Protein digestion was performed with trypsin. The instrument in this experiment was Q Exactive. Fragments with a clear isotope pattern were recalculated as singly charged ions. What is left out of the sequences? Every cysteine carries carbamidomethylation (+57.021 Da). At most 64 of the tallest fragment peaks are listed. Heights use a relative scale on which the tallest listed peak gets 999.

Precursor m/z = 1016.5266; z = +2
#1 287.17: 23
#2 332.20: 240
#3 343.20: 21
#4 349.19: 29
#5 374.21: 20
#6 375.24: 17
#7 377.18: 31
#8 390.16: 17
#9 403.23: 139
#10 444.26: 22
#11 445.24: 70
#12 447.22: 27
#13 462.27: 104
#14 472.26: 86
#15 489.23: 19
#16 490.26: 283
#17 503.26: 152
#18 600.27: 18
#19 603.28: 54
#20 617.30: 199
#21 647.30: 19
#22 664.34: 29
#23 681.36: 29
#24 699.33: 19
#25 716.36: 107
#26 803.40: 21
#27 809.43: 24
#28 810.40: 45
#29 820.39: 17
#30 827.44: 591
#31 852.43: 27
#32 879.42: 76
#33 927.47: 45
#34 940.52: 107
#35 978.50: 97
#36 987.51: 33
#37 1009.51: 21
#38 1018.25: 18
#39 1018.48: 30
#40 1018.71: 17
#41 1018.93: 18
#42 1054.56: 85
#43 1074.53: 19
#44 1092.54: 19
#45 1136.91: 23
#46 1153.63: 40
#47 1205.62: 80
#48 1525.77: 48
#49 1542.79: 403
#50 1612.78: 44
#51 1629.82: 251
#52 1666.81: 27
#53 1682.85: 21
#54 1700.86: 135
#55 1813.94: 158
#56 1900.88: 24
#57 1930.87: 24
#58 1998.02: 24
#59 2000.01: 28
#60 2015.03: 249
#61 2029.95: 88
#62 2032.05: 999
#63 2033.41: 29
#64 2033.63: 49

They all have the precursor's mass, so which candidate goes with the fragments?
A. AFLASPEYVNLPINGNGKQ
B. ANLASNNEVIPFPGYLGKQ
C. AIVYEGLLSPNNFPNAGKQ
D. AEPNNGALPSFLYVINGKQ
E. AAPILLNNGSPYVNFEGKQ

AFLASPEYVNLPINGNGKQ, listed as A. Matched b and y ion counts: 18 for A, 2 for B, 4 for C, 2 for D and 2 for E.

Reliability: 0.99
Fragment assignments:
332.20,b3
375.24,a4
377.18,YVN internal
390.16,PEY internal
403.23,b4
462.27,a5
472.26,b5-H2O
489.23,PEYV internal
490.26,b5
503.26,y5
600.27,y6-NH3
617.30,y6
716.36,b7
810.40,y8-NH3
827.44,y8
879.42,b8
940.52,y9
978.50,b9
1054.56,y10
1074.53,b10-H2O
1092.54,b10
1153.63,y11
1205.62,b11
1525.77,y14-NH3
1542.79,y14
1612.78,y15-NH3
1629.82,y15
1682.85,b16-H2O
1700.86,b16
1813.94,y17
2032.05,prec